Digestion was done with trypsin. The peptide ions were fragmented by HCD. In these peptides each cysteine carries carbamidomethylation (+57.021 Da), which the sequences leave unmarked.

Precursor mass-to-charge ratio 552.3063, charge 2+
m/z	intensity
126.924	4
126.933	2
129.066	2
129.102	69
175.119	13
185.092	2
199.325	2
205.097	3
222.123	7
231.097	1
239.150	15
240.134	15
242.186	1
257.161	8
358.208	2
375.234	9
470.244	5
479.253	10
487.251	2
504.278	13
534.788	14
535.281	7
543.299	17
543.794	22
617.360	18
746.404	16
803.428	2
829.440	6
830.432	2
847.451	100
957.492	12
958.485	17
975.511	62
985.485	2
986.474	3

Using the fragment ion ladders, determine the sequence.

The precursor has m/z 552.3063 and charge 2+, which gives a neutral mass of 1102.598 Da.

y series (read from the C-terminus; start 19.018, water plus a proton):
y1 175.119: +156.101 = R
y3 375.234: +200.115 = perhaps L/I + S, or T + V (order unknown)
y4 504.278: +129.044 = E
y5 617.360: +113.082 = L/I
y6 746.404: +129.044 = E
y7 847.451: +101.047 = T
y8 975.511: +128.060 = Q
Difference between MH+ and the last y ion: 128.09 = K

b-ion series, N-terminus onward, starting at 1.007 (a proton):
b2 257.161: +256.154 = perhaps K + Q (order unknown)
b3 358.208: +101.047 = T
b4 487.251: +129.043 = E
b(n) 830.432: +343.181 = a gap that this step does not resolve
Step from the last b ion to MH+ less water: 255.16 = perhaps R + V (order unknown)

Joining the ladders at b 830.432 and y 375.234: 101.05 = T
Joining the ladders at b 830.432 and y 175.119: 99.06 = V

Assigned peptide KQTEIETVR, theoretical mass 1102.598 Da. The masses do not tell L from I, so that choice is not read from the ladders.

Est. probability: 99%
Matched peaks:
175.119 y1+
231.097 internal-TE
239.150 b2-H2O+
240.134 b2-NH3+
257.161 b2+
358.208 b3+
375.234 y3+
479.253 y8-H2O++
487.251 b4+
504.278 y4+
543.299 parent-H2O++
543.794 parent-NH3++
617.360 y5+
746.404 y6+
829.440 y7-H2O+
830.432 b7+
847.451 y7+
957.492 y8-H2O+
958.485 y8-NH3+
975.511 y8+